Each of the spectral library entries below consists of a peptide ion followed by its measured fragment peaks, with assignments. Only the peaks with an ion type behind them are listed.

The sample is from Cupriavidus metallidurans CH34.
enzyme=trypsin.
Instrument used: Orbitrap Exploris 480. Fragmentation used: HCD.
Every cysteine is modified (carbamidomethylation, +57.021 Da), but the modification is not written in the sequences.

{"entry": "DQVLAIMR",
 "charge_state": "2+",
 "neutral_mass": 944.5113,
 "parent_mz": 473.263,
 "mz_values": [175.119, 226.083, 227.064, 244.092, 289.132, 343.162, 419.245, 490.280, 603.365, 702.435],
 "intensity_values": [0.49, 0.12, 0.15, 1.00, 0.14, 0.12, 0.14, 0.51, 0.88, 0.74],
 "ion": ["y1", "b2-H2O", "b2-NH3", "b2", "y2-NH3", "b3", "y3", "y4", "y5", "y6"]}
Confidence: 99%

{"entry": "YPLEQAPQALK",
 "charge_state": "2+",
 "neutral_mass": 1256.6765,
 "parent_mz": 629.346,
 "mz_values": [136.076, 147.113, 183.149, 211.144, 226.118, 233.128, 242.187, 243.134, 260.197, 261.123, 297.155, 331.235, 340.188, 410.240, 468.246, 539.283, 547.813, 556.345, 627.383, 702.343, 738.412, 755.443, 866.475, 884.482, 997.568, 1094.618],
 "intensity_values": [1.00, 0.53, 0.81, 0.47, 0.28, 0.56, 0.14, 0.20, 0.16, 0.50, 0.31, 0.20, 0.30, 0.16, 0.16, 0.27, 0.45, 0.98, 0.45, 0.25, 0.25, 0.33, 0.17, 0.86, 0.79, 0.20],
 "ion": ["immonium Y", "y1", "int. PL-CO", "int. PL", "int. PQ", "a2", "y2-H2O", "int. LE", "y2", "b2", "int. QAP", "y3", "int. PLE", "int. PQAL", "int. PLEQ", "int. PLEQA", "y10++", "y5", "y6", "b6", "y7-NH3", "y7", "y8-H2O", "y8", "y9", "y10"]}
Confidence: 99%